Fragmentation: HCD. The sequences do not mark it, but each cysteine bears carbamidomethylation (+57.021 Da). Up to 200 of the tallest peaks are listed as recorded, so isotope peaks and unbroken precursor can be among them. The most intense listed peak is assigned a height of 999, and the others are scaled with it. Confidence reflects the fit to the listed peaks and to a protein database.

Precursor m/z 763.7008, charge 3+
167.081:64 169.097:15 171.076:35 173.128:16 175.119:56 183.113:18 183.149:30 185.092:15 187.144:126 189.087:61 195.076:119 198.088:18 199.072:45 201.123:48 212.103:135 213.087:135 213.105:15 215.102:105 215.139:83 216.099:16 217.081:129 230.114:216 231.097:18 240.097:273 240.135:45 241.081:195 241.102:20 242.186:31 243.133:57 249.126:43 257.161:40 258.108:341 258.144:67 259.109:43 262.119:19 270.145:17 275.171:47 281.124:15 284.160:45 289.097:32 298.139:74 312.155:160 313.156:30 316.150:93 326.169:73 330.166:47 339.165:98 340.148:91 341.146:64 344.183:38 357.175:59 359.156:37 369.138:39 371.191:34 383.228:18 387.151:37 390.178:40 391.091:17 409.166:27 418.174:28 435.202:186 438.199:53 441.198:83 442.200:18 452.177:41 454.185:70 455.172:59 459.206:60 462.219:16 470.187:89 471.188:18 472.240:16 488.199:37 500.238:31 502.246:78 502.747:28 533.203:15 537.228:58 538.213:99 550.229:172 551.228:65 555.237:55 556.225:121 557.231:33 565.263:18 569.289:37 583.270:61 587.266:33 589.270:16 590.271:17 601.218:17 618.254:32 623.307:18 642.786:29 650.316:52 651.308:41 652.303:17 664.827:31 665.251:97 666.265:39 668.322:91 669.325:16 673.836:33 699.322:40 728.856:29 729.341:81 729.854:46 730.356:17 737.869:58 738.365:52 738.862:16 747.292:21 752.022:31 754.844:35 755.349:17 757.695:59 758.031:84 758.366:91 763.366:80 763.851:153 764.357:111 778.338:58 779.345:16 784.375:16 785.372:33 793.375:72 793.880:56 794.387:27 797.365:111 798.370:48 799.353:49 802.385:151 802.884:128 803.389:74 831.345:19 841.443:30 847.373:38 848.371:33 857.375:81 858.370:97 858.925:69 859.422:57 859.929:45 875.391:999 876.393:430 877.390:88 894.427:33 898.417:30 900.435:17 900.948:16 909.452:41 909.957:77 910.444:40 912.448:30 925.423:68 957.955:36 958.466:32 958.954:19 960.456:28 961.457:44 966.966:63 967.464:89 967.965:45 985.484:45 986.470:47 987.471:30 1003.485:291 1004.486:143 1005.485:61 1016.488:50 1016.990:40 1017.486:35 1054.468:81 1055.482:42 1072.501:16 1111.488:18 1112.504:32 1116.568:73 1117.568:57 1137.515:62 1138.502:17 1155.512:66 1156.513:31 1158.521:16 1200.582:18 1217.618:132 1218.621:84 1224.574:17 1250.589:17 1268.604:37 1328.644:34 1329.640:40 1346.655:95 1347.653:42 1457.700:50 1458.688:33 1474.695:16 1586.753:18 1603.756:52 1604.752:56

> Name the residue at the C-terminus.
Lysine, written K.

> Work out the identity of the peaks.
187.144 → internal-TI-CO
189.087 → internal-DT-CO
199.072 → internal-DT-H2O
213.087 → internal-ET-H2O
215.102 → internal-VD
215.139 → internal-TI
217.081 → internal-DT
230.114 → a2+
231.097 → internal-ET
240.097 → b2-H2O+
241.081 → b2-NH3+
241.102 → b2-H2O+ isotope
242.186 → internal-IK
243.133 → internal-IE
257.161 → y2-H2O+
258.108 → b2+
258.144 → y2-NH3+
259.109 → b2+ isotope
275.171 → y2+
289.097 → internal-CQ
298.139 → internal-VDT-H2O
312.155 → internal-DTI-H2O
313.156 → internal-DTI-H2O isotope
316.150 → internal-VDT
326.169 → internal-PLD
330.166 → internal-DTI
339.165 → b3-H2O+
340.148 → b3-NH3+
341.146 → internal-QET-H2O
344.183 → internal-TIE
357.175 → b3+
359.156 → internal-QET
369.138 → internal-EQE-H2O
371.191 → internal-IEQ
387.151 → internal-EQE
391.091 → internal-DDC
418.174 → y3-NH3+
435.202 → y3+
438.199 → y7++
441.198 → internal-PLDD
442.200 → internal-PLDD isotope
455.172 → b4-NH3+
459.206 → internal-DTIE
472.240 → internal-TIEQ
488.199 → internal-EQET
500.238 → internal-IEQE
502.246 → y8++
502.747 → y8++ isotope
533.203 → y4-NH3+
550.229 → y4+
551.228 → y4+ isotope
555.237 → b5-H2O+
556.225 → b5-NH3+
557.231 → b5-NH3+ isotope
664.827 → y11-H2O++
665.251 → y5+
668.322 → b6-H2O+
669.325 → b6-H2O+ isotope
673.836 → y11++
728.856 → y12-H2O++
729.341 → y12-NH3++
737.869 → y12++
738.365 → y12++ isotope
738.862 → y12++ 2nd isotope
757.695 → p-H2O+++
758.031 → p-H2O+++ isotope
758.366 → p-H2O+++ 2nd isotope
778.338 → y6+
779.345 → y6+ isotope
793.375 → y13-H2O++
793.880 → y13-H2O++ isotope
794.387 → y13-H2O++ 2nd isotope
797.365 → b7-H2O+
798.370 → b7-H2O+ isotope
802.385 → y13++
802.884 → y13++ isotope
803.389 → y13++ 2nd isotope
857.375 → y7-H2O+
858.370 → y7-NH3+
858.925 → y14++
859.422 → y14++ isotope
859.929 → y14++ 2nd isotope
875.391 → y7+
876.393 → y7+ isotope
877.390 → y7+ 2nd isotope
900.435 → y15-H2O++
909.452 → y15++
909.957 → y15++ isotope
925.423 → b8-H2O+
957.955 → y16-H2O++
966.966 → y16++
967.464 → y16++ isotope
967.965 → y16++ 2nd isotope
985.484 → y8-H2O+
986.470 → y8-NH3+
987.471 → y8-NH3+ isotope
1003.485 → y8+
1004.486 → y8+ isotope
1005.485 → y8+ 2nd isotope
1016.488 → y17++
1016.990 → y17++ isotope
1017.486 → y17++ 2nd isotope
1054.468 → b9-H2O+
1072.501 → y18-NH3++
1116.568 → y9+
1117.568 → y9+ isotope
1155.512 → b10-H2O+
1156.513 → b10-H2O+ isotope
1200.582 → y10-NH3+
1217.618 → y10+
1218.621 → y10+ isotope
1268.604 → b11-H2O+
1328.644 → y11-H2O+
1329.640 → y11-NH3+
1346.655 → y11+
1347.653 → y11+ isotope
1457.700 → y12-NH3+
1603.756 → y13+
1604.752 → y13+ isotope

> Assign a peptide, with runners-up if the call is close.
1. QEVDTIEQETIKPLDDCQK (confidence 99%)

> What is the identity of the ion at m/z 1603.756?
The signal at m/z 1603.756 corresponds to y13+, namely the last 13 residues (EQETIKPLDDCQK), charge 1+.

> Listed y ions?
y2, y3, y4, y5, y6, y7, y8, y9, y10, y11, y12, y13, y14, y15, y16 and y17.